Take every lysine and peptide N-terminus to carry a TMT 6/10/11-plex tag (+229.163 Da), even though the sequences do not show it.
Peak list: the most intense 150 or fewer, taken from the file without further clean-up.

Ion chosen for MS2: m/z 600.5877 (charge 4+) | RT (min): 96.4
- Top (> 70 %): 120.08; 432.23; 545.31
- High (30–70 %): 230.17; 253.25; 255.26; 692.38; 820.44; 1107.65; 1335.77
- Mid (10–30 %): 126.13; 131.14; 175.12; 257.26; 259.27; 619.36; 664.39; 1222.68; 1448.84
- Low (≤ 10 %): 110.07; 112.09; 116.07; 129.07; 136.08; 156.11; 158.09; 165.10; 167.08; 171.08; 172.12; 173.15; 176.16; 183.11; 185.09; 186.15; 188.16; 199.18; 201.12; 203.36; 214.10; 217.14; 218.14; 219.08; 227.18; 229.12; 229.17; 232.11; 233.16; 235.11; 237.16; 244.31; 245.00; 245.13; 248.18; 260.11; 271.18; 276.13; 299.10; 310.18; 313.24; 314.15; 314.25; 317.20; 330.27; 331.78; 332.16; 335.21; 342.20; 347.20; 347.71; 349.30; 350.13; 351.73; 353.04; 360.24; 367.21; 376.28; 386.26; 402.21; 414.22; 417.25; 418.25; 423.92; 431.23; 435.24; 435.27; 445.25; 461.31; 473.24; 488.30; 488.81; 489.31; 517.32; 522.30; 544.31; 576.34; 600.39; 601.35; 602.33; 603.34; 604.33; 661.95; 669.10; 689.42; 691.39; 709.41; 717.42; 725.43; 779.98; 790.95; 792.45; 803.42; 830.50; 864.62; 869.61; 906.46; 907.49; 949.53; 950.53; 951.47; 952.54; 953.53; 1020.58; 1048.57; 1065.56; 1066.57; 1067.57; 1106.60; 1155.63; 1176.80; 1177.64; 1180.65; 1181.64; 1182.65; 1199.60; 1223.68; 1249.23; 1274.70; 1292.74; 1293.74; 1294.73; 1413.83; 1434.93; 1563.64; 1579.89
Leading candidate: SDLFQMLLDMKPSFIR
Match confidence: very high
Runners-up: none
Modified residues: only the fixed ones
Formula: C104[13C]8H181N23[15N]2O28S2
Error: +2.4 ppm
Bonds covered: 14 of 15
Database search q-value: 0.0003
Peaks accounted for: 175.12 = y1, 435.27 = y3, 522.30 = y4, 619.36 = y5, 310.18 = y5²⁺, 488.81 = y6²⁺, 1107.65 = y7, 1222.68 = y8, 1335.77 = y9, 1448.84 = y10, 1579.89 = y11, 317.20 = b1, 432.23 = b2, 545.31 = b3, 692.38 = b4, 820.44 = b5, 951.47 = b6, 1177.64 = b8, 158.09 = y1-NH3, 271.18 = y2-NH3, 418.25 = y3-NH3, 602.33 = y5-NH3, 414.22 = b2-H2O, 803.42 = b5-NH3, 517.32 = a3, 664.39 = a4, 792.45 = a5, 167.08 = int(PS-H2O), 185.09 = int(PS), 199.18 = int(LL-CO), 201.12 = int(DL-CO), 217.14 = int(ML-CO), 227.18 = int(LL), 229.12 = int(DL), 232.11 = int(QM-CO), 235.11 = int(SF), 245.13 = int(ML), 260.11 = int(QM), 276.13 = int(FQ), 314.15 = int(PSF-H2O), 332.16 = int(PSF), 342.20 = int(LLD), 445.25 = int(PSFI), 461.31 = int(MK-CO), 473.24 = int(MLLD), 489.31 = int(MK), 604.33 = int(DMK), 689.42 = int(KPSF), 717.42 = int(LDMK), 112.09 = R-NH3 immonium, 120.08 = F immonium, 230.17 = intact tag, 126.13 = tag reporter, 131.14 = tag reporter, 218.14 = int(ML-CO)+i, 603.34 = y5-NH3+i, 1223.68 = y8+i

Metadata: Material from Lathyrus oleraceus subsp. oleraceus was analysed. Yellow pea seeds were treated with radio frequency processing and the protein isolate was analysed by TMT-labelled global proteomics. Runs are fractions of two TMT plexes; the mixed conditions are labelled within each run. Recorded for this sample: material: seed protein isolate. Peptides were produced with trypsin as the protease. Measurements were performed with Q Exactive as the instrument.